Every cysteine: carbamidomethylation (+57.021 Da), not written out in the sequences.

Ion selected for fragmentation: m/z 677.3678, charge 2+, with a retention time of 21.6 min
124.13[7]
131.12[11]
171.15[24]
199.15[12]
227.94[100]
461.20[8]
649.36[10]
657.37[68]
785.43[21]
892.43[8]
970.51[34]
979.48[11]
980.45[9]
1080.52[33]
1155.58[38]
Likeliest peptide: VVGQGQQPSLANR - probable, 90%
Chemical formula: C56H96N20O19
Precursor mass error: +3.7 ppm
Intensity explained: 50%
Bonds covered: 4 of 12
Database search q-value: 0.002
Neutral mass: 1352.721 Da
Order not fixed by the main ion series: G3-Q4, G5-Q6, P8-R13
Fragment annotation: y6 at 657.37, y7 at 785.43, y9 at 970.51, y11 at 1155.58, b2 at 199.15, a2 at 171.15

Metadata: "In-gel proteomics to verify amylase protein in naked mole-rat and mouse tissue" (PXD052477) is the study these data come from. Organisms in this study: Mus musculus and Heterocephalus glaber. Tissue homogenized in RIPA, SDS-PAGE, gel bands (22-65 kDa) excised, reduced, alkylated, trypsin digested, StageTip cleanup; nanoLC C18 on Orbitrap Exploris 480 with FAIMS (-40/-60 V), DDA top 12. Recorded for this sample: extract: in-gel tryptic digest. Protease used: trypsin. Fragmentation by HCD; spectra measured on Orbitrap Exploris 480.